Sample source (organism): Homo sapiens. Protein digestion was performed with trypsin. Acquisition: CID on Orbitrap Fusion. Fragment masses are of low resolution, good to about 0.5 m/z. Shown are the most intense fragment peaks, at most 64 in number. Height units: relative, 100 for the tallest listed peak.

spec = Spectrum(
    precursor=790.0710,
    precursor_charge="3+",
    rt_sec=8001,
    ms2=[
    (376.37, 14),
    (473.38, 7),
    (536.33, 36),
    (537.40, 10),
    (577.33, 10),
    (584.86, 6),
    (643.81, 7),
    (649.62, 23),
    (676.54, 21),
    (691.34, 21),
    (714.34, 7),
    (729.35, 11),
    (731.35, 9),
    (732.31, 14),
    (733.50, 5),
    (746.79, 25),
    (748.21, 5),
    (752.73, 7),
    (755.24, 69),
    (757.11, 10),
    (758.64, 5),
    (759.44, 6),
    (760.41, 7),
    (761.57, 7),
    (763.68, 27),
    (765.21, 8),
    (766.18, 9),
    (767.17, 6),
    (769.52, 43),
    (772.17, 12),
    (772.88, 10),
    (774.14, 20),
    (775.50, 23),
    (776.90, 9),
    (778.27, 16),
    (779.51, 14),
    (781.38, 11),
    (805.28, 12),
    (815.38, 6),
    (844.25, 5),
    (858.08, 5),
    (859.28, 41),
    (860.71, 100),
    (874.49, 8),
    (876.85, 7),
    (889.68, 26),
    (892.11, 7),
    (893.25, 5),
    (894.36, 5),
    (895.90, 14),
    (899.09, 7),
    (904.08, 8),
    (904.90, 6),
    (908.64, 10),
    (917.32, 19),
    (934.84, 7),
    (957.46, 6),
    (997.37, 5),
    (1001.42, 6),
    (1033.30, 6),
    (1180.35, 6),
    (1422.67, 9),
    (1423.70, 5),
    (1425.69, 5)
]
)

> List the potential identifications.
[+229.1629]-ILAGFQPDEEM[+15.9949]NEIC[+57.0215]K[+229.1629]
ID confidence: almost certain

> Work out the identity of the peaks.
* 376.37 = y1
* 536.33 = y2
* 778.27 = y4
* 584.86 = y7^2
* 755.24 = y10^2
* 731.35 = b5
* 859.28 = b6
* 860.71 = b13^2
* 917.32 = b14^2
* 760.41 = y4-H2O
* 874.49 = y5-H2O
* 649.62 = y8^2 or y3
* 537.40 = y2 13C

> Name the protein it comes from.
Breast cancer anti-estrogen resistance protein 3 (BCAR3, O75815), residues 764 to 779.